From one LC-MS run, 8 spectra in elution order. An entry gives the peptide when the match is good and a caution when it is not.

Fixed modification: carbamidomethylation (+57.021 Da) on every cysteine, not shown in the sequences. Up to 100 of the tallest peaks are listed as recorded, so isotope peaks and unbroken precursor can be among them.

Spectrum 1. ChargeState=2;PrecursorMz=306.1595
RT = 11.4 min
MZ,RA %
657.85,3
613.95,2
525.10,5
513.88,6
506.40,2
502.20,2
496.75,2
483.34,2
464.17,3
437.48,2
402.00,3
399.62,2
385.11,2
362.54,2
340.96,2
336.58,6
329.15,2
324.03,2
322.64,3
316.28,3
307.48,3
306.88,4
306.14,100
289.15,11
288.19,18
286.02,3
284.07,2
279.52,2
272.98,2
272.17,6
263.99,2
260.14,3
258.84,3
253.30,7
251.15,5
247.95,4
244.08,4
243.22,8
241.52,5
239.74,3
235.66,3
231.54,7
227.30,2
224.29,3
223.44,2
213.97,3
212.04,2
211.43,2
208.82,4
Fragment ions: none
Top hit: no reliable match
Precursor neutral mass: 610.304 Da

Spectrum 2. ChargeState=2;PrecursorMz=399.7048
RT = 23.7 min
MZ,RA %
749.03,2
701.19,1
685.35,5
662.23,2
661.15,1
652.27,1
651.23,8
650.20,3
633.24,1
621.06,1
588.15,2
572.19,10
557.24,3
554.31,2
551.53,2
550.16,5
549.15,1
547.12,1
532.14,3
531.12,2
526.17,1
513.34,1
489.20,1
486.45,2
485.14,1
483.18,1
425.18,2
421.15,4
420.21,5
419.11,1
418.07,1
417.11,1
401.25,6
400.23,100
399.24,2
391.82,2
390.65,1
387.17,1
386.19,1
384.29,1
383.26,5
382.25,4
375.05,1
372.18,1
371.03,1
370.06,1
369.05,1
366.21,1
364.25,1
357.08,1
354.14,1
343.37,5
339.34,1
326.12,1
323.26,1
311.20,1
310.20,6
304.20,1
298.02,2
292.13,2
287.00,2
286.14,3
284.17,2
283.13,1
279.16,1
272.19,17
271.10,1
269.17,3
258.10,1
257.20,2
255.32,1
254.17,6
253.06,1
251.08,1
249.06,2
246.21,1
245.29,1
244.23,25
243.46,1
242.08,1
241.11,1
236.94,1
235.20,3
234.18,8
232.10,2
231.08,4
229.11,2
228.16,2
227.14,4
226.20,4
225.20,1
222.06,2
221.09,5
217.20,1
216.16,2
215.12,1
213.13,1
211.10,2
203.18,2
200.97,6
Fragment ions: none
Top hit: not identified
Precursor neutral mass: 797.395 Da

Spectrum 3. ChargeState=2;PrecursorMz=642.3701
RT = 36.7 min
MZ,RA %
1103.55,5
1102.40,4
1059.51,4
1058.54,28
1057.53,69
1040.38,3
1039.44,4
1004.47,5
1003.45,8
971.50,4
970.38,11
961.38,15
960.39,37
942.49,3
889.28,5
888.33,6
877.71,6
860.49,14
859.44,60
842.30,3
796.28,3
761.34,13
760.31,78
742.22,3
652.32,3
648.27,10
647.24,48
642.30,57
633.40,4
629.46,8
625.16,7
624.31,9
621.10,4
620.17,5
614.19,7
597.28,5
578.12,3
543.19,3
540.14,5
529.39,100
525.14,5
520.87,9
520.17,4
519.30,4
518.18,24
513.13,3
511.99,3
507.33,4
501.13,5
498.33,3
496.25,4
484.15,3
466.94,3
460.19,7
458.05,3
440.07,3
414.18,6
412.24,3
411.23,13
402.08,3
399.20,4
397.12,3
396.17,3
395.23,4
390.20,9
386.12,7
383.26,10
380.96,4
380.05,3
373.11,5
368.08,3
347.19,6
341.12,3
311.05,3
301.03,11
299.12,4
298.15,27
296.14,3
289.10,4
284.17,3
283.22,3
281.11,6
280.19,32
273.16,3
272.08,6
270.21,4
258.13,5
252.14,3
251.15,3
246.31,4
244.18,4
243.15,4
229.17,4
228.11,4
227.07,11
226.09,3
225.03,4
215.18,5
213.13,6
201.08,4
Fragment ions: none
Top hit: no reliable match
Precursor neutral mass: 1282.726 Da

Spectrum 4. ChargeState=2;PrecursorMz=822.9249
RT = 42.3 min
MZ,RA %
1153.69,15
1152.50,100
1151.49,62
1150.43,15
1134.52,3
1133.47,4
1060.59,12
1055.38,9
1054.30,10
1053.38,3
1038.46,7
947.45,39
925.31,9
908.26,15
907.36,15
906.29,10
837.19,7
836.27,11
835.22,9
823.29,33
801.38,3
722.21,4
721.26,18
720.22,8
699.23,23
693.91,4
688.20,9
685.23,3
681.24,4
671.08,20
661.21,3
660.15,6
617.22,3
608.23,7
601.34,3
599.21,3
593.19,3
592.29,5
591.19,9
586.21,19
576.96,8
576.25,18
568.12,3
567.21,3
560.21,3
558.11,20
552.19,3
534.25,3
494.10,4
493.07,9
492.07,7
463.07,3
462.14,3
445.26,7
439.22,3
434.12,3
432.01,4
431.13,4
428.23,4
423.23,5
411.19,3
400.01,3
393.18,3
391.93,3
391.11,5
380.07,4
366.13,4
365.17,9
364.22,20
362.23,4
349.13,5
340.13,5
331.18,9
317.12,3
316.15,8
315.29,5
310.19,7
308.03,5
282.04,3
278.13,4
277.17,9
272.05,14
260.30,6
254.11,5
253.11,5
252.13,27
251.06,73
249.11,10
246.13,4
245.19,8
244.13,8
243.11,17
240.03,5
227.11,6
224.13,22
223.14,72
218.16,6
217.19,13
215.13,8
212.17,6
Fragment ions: none
Top hit: not identified
Precursor neutral mass: 1643.835 Da

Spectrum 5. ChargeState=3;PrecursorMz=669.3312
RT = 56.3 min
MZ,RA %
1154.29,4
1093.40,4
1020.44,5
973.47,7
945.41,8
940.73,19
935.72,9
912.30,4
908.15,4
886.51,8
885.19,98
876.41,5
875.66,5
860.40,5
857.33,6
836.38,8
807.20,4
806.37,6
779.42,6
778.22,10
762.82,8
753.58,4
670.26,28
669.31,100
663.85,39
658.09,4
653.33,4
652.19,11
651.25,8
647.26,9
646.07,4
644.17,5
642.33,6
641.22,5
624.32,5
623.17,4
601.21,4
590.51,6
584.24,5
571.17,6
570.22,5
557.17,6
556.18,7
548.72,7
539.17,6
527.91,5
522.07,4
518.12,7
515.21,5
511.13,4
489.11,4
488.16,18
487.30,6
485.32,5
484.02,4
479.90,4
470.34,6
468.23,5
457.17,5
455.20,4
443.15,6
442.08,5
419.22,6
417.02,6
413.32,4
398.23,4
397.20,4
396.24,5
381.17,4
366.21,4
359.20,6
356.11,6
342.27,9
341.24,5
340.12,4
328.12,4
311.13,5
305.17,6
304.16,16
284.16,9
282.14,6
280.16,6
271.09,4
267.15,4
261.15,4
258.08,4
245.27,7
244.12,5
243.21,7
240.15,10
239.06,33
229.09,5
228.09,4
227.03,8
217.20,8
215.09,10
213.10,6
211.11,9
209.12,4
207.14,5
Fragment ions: none
Top hit: unassigned
Precursor neutral mass: 2004.972 Da

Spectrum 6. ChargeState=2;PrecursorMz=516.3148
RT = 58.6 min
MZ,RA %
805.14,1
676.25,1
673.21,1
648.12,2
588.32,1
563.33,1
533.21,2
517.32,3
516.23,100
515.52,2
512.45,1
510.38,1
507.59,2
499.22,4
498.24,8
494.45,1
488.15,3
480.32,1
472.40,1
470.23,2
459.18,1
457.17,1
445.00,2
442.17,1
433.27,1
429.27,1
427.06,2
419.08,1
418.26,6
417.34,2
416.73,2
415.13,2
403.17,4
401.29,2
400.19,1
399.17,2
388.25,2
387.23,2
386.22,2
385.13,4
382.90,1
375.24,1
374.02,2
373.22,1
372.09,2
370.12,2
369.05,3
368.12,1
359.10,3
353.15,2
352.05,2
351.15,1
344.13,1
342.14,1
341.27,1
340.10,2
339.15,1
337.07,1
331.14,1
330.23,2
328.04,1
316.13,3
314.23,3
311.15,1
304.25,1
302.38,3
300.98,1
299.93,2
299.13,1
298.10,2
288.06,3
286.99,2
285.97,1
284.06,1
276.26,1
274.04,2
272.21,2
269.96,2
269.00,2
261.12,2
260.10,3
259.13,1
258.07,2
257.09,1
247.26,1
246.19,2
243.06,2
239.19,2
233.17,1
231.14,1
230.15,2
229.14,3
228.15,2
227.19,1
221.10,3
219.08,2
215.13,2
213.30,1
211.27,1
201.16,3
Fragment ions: none
Top hit: unknown
Precursor neutral mass: 1030.615 Da

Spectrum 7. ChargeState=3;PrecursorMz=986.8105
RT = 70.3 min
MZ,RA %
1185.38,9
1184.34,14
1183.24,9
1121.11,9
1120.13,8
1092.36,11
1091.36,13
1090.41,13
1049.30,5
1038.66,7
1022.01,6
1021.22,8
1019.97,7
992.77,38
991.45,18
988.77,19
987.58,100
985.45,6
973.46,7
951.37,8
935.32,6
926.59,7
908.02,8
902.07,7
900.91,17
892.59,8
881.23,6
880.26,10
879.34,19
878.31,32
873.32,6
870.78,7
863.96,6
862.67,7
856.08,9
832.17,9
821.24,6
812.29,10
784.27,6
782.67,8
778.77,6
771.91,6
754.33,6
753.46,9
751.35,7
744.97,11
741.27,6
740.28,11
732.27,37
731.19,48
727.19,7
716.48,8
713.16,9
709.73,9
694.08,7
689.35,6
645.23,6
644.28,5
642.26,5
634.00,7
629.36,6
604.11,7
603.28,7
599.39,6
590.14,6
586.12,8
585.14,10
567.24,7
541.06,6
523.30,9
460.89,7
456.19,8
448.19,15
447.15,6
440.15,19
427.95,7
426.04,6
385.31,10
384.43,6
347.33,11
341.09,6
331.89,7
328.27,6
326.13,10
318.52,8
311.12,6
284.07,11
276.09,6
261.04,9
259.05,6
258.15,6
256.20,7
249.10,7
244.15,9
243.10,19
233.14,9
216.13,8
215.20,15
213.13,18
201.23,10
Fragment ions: none
Top hit: no reliable match
Precursor neutral mass: 2957.410 Da

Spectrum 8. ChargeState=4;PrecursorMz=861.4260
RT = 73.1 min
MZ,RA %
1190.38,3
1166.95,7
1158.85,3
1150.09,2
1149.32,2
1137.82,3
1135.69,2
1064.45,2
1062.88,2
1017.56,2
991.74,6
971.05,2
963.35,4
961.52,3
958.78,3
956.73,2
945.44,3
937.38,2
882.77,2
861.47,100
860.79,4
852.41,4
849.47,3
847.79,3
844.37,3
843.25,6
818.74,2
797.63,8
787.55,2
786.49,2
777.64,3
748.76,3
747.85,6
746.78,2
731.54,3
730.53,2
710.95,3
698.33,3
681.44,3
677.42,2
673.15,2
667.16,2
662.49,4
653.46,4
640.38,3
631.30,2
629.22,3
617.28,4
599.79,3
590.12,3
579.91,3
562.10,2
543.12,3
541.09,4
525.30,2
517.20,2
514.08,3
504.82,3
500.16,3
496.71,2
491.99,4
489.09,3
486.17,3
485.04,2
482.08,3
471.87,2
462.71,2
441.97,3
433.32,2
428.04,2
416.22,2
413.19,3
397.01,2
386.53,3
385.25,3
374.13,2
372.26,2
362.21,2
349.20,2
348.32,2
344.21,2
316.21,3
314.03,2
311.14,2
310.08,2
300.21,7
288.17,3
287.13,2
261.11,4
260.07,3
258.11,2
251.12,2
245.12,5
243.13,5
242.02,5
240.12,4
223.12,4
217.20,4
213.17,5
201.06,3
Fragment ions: none
Top hit: unidentified
Precursor neutral mass: 3441.675 Da

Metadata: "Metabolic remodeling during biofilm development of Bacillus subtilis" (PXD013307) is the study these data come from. The material is from Bacillus subtilis subsp. subtilis NCIB 3610 = ATCC 6051 = DSM 10. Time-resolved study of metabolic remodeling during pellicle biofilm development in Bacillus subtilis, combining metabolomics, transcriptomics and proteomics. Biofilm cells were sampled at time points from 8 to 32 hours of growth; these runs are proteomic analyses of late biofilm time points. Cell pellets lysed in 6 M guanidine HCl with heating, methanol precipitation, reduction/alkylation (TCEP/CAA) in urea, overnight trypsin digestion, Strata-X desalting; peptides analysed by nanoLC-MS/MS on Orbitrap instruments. Conditions of this sample: strain: NCIB 3610; material: pellicle biofilm cells; time: 32 h. Protease: trypsin. MS/MS fragmentation: HCD. Fragment m/z values are accurate only to about 0.5.